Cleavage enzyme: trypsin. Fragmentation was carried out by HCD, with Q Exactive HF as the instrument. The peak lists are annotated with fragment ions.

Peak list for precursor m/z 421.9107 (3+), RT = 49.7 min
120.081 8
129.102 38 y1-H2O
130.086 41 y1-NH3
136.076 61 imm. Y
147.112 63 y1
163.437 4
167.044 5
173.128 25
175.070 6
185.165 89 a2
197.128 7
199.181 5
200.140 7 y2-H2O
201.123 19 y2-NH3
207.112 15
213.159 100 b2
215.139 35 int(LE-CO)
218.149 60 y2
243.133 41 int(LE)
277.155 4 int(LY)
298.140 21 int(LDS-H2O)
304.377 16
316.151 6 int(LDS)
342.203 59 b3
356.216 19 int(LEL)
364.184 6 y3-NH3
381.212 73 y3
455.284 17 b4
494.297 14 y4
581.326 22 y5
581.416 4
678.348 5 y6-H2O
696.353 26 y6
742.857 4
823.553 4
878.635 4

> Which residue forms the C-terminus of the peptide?
The residue is lysine (K).

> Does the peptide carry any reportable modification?
None.

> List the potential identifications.
VLELLDSLYAK
Est. probability: 0.99

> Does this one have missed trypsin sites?
No.

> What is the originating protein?
Uncharacterized protein (PCOR1329_LOCUS28930, A0ABN9SFV2, Prorocentrum cordatum), residues 65 to 75; number of other genes with the same peptide: 4.

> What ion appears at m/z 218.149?
m/z: 218.149 | Ion: y2 | Description: the last 2 residues (AK), charge 1+

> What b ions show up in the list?
b2, b3 and b4.